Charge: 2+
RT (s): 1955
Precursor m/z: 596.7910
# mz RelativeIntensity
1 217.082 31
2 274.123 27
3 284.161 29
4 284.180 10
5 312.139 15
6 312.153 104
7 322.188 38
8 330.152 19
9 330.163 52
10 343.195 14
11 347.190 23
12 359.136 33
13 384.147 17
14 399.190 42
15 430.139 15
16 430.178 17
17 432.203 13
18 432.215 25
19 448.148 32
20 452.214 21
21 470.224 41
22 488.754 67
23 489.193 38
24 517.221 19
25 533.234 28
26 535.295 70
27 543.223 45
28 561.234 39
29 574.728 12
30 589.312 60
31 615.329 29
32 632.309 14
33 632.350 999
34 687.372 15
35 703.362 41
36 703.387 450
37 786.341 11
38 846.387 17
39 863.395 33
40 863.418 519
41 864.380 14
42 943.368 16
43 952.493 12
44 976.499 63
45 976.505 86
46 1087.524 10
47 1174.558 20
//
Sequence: DTIC[Carbamidomethyl]APGGVFR
Reliability: 0.99
Mods: carbamidomethylation on C4
Explained intensity: 79%
Species: Caulobacter vibrioides
Peptide ends: one end was not made by the enzyme
Order not fixed by the main ion series: D1-T2, G7-V9, F10-R11
Fragment ions: 322.188 is y2, 535.295 is y5, 632.350 is y6, 703.387 is y7, 863.418 is y8, 432.215 is y8²⁺, 976.505 is y9, 488.754 is y9²⁺, 217.082 is b2, 330.163 is b3, 561.234 is b5, 615.329 is y6-NH3, 846.387 is y8-NH3, 312.153 is b3-H2O, 543.223 is b5-H2O, 533.234 is a5, 274.123 is internal IC[Carbamidomethyl]

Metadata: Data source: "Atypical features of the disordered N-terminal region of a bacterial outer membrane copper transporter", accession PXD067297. Sampled organism(s): Caulobacter vibrioides NA1000. Sample details: strain: NA1000; medium: PYE. The digestion used trypsin. Instrument: timsTOF Pro.